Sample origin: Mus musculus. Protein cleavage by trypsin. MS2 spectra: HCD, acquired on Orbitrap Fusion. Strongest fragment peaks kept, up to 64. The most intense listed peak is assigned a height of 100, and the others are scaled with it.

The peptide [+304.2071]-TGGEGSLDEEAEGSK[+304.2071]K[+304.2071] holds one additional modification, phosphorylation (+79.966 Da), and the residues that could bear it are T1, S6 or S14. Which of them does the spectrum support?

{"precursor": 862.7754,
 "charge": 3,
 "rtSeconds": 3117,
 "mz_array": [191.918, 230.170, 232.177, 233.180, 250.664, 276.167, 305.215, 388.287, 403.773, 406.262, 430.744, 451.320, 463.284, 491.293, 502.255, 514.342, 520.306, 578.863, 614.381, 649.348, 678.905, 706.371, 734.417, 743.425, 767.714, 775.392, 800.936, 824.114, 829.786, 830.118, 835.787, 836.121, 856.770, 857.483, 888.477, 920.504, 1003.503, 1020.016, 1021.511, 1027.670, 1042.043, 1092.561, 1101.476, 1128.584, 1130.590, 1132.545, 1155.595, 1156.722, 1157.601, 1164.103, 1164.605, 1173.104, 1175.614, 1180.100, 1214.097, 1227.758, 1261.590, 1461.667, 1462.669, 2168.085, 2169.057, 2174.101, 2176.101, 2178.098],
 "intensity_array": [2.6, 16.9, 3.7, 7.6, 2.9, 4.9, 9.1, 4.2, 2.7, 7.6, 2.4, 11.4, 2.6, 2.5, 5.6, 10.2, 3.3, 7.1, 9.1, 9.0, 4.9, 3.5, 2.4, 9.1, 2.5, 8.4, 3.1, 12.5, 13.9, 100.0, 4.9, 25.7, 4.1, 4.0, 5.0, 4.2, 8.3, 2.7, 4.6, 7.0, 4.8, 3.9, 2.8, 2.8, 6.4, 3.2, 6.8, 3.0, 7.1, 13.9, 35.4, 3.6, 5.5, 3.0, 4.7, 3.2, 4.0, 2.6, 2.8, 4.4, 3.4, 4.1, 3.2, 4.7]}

Modified at S6: [+304.2071]-TGGEGS[+79.9663]LDEEAEGSK[+304.2071]K[+304.2071]. Localization to S6 is in line with b(1) at 406.262, b(4) at 649.348 and b(5) at 706.371; localization to T1 is not. The assignment to S6 agrees with y(4)²⁺ at 514.342, y(6)²⁺ at 614.381 and y(8)²⁺ at 743.425, while the assignment to S14 does not.

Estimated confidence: 0.99
Peak annotations: {"451.320": "y(1) +K[+304.2071]", "1027.670": "y(4) +GSK[+304.2071]", "514.342": "y(4)²⁺", "1156.722": "y(5) +E", "578.863": "y(5)²⁺", "1227.758": "y(6) +A", "614.381": "y(6)²⁺", "678.905": "y(7)²⁺ +E", "743.425": "y(8)²⁺ +E", "800.936": "y(9)²⁺ +D", "857.483": "y(10)²⁺ +L", "406.262": "b(1) +[+304.2071]-T", "463.284": "b(2) +G", "520.306": "b(3) +G", "649.348": "b(4) +E", "706.371": "b(5) +G", "1101.476": "b(8) +S[+79.9663]LD", "734.417": "y(8)-H2O²⁺", "920.504": "y(12)-H3PO4²⁺", "1042.043": "y(15)-H3PO4²⁺", "775.392": "b(6)-H3PO4", "888.477": "b(7)-H3PO4", "1003.503": "b(8)-H3PO4", "1132.545": "b(9)-H3PO4", "1261.590": "b(10)-H3PO4", "1461.667": "b(12)-H3PO4", "830.118": "parent-H3PO4³⁺", "856.770": "parent-H2O³⁺", "305.215": "cleaved tag", "1462.669": "b(12)-H3PO4 isotope"}